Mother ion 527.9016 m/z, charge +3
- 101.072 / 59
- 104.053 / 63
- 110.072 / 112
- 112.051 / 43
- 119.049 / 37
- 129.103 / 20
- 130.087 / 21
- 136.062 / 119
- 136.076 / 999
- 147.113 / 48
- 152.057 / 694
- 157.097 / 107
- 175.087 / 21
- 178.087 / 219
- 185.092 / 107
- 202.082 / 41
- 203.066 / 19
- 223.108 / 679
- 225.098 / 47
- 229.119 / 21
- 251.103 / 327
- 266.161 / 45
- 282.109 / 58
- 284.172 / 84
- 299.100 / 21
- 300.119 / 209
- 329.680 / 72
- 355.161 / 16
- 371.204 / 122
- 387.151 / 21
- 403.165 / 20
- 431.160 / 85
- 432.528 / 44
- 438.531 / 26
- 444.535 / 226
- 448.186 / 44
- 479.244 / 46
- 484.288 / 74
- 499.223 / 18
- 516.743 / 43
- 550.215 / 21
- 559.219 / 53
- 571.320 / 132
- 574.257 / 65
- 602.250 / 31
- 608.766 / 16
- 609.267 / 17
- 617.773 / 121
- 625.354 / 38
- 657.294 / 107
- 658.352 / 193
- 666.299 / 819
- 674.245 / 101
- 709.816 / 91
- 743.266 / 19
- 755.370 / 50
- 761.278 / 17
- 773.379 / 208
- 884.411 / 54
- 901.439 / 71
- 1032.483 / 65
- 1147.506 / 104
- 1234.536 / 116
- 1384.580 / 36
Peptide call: YSPSDMQDSSLSHK
Confidence: near certain
Formula: C65H100N18O26S | Calculated mass: 1580.6777 Da | Error: +3.3 ppm | Intensity explained: 79% | Bonds covered: 13 of 13 | Precursor neutral mass: 1580.683 Da
Labelled peaks: imm. Q (101.072), imm. M (104.053), imm. H (110.072), y1-H2O (129.103), y1-NH3 (130.087), imm. Y (136.076), y1 (147.113), internal SP-CO (157.097), internal SP (185.092), internal SD (203.066), a2 (223.108), internal SH (225.098), b2 (251.103), y2-H2O (266.161), internal PSD-H2O (282.109), y2 (284.172), internal PSD (300.119), y6++ (329.680), y3 (371.204), internal SPSD (387.151), internal PSDM (431.160), y12+++ (444.535), y4 (484.288), y9++ (516.743), b5 (550.215), internal PSDMQ (559.219), y5 (571.320), y10++ (574.257), y11-H2O++ (608.766), y11-H2O++ 13C (609.267), y11++ (617.773), y12-H2O++ (657.294), y6 (658.352), y12++ (666.299), internal PSDMQD (674.245), y13++ (709.816), y7-H2O (755.370), y7 (773.379), y8-NH3 (884.411), y8 (901.439), y9 (1032.483), y10 (1147.506), y11 (1234.536)

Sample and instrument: Sample organism: Homo sapiens. The sample: strain: SH-SY5Y; material: cells; genotype: tetracycline-inducible TrkA expression, induced; treatment: NGF with and without cycloheximide, unstimulated control (SILAC mix); method: Q Exactive, triple SILAC labelling; extract: phosphopeptides, SCX fractionation and TiO2 enrichment; silac time points: 0 min, 120 min, 120 min with cycloheximide; fraction: SCX S03_S04_S05_S06. Ion dissociation was performed by HCD.